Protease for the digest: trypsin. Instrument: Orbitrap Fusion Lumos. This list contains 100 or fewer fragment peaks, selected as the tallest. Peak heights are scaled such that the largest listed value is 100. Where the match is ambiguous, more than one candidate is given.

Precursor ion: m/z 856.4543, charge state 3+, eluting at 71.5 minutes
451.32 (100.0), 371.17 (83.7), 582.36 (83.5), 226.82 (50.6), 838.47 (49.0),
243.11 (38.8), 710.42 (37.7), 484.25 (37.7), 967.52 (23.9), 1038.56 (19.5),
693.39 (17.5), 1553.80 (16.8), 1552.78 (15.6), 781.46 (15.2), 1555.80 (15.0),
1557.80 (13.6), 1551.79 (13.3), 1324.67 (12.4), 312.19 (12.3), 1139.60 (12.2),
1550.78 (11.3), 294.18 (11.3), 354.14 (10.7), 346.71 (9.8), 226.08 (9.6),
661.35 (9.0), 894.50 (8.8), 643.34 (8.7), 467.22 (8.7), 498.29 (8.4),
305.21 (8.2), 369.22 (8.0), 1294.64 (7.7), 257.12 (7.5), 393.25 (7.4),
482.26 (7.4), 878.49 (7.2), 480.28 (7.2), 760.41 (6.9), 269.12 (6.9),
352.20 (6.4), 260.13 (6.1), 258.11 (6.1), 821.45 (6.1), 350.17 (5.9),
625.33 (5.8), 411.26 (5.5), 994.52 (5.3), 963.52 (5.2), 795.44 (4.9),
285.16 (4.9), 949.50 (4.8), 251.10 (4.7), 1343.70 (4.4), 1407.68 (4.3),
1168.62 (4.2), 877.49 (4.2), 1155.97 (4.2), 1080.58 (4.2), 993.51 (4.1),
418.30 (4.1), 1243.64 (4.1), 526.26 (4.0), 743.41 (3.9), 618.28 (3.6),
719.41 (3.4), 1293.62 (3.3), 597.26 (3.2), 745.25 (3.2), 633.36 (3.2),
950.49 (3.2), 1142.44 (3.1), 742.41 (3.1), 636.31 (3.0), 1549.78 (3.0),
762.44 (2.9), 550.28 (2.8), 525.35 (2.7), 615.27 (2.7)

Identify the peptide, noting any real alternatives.
NQQLPLTVSYVGQTAEGAQMK(+304.21), probability 99%

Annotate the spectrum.
451.32 (y1+); 582.36 (y2+); 710.42 (y3+); 781.46 (y4+); 838.47 (y5+); 967.52 (y6+); 1038.56 (y7+); 1139.60 (y8+); 1324.67 (y10+); 243.11 (b2+); 371.17 (b3+); 484.25 (b4+); 795.44 (b7+); 894.50 (b8+); 693.39 (y3-NH3+); 821.45 (y5-NH3+); 949.50 (y6-H2O+); 950.49 (y6-NH3+); 625.33 (y9-H2O++); 226.08 (b2-NH3+); 354.14 (b3-NH3+); 467.22 (b4-NH3+); 877.49 (b8-NH3+); 963.52 (b9-H2O+); 251.10 (internal-SY); 257.12 (internal-QQ); 258.11 (internal-AEG); 285.16 (internal-VGQ); 294.18 (internal-PLT-H2O); 312.19 (internal-PLT); 350.17 (internal-VSY); 411.26 (internal-PLTV); 498.29 (internal-PLTVS); 661.35 (internal-PLTVSY); 305.21 (whole tag)

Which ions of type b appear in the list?
b2, b3, b4, b7 and b8.

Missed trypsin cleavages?
No missed sites.

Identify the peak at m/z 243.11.
m/z 243.11 represents b2+, namely the first 2 residues (NQ), charge 1+.

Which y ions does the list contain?
y1, y2, y3, y4, y5, y6, y7, y8 and y10.